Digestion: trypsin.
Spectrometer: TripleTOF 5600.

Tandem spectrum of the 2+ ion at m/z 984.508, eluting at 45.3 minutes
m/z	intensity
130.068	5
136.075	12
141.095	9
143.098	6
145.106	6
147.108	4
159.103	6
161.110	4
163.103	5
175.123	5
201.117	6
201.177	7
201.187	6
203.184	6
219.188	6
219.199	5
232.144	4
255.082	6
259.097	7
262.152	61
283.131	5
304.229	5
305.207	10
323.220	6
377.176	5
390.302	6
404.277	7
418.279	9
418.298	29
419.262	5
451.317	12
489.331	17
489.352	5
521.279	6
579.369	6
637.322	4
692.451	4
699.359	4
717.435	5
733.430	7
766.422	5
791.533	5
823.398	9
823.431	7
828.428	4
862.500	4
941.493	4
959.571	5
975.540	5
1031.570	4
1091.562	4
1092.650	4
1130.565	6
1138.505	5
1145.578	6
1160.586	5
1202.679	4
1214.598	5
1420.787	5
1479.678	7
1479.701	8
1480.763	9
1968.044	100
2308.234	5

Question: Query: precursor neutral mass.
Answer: Subtract 1.00728 from the m/z and multiply the result by 2: 1967.001 Da.

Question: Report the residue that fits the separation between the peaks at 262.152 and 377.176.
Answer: For a gap of 115.024, the match is asparagine (N) with deamidation, with residue mass 115.027.

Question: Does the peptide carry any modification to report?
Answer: Reportable modification: yes; an iTRAQ 8-plex tag on the N-terminus and deamidation on N13.

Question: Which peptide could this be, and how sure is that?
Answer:
- [iTRAQ8plex]-IAPMLEADGELFN[Deamidated]SR: confident, 99%

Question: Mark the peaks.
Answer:
| m/z | ion |
|---|---|
| 262.152 | y2 |
| 377.176 | y3 |
| 390.302 | a1 |
| 418.298 | b1 |
| 489.331 | b2 |
| 637.322 | y5 |
| 717.435 | b4 |
| 823.398 | y7 |
| 959.571 | b6 |
| 1138.505 | y10 |
| 1479.678 | y13 |

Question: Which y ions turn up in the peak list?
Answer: y2, y3, y5, y7, y10 and y13.

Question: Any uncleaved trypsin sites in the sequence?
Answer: None present.

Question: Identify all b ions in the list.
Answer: b1, b2, b4 and b6.

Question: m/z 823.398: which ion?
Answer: The ion observed at m/z 823.398 is y7. It represents the last 7 residues (GELFNSR), charge 1+.